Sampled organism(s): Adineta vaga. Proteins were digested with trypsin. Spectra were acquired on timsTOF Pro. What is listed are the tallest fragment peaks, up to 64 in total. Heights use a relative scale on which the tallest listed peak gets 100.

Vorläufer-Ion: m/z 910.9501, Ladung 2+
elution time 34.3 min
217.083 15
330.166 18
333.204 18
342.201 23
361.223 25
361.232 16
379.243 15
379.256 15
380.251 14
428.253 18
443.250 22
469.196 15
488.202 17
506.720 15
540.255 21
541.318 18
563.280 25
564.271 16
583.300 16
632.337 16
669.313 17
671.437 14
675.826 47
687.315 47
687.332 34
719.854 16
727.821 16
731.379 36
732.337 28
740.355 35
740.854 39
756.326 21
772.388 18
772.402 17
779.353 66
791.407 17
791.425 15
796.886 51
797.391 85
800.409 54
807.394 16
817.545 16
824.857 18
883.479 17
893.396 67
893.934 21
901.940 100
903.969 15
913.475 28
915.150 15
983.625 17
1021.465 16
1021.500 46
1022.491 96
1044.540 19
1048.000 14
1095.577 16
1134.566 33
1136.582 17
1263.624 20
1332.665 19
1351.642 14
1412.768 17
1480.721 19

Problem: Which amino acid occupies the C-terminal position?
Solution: Arginine (R).

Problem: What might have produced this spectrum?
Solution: EVIESELKNTDSDSVR
Reliability: 0.99

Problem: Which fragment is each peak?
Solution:
IES internal 330.166
b3 342.201
y3 361.223
y5 563.280
b6-H2O 669.313
y12(2+) 675.826
b6 687.315
y13(2+) 740.355
y13(2+) 13C 740.854
y7 779.353
y14(2+) 796.886
y14(2+) 13C 797.391
b7 800.409
y8 893.396
p-H2O(2+) 901.940
y9 1021.500
y10 1134.566
y11 1263.624
y12-H2O 1332.665

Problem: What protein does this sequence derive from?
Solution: BRO1 domain-containing protein (IZO911_LOCUS6155, A0A813RWH2, Adineta steineri), residues 771 to 786; it is shared, with other genes numbering 10.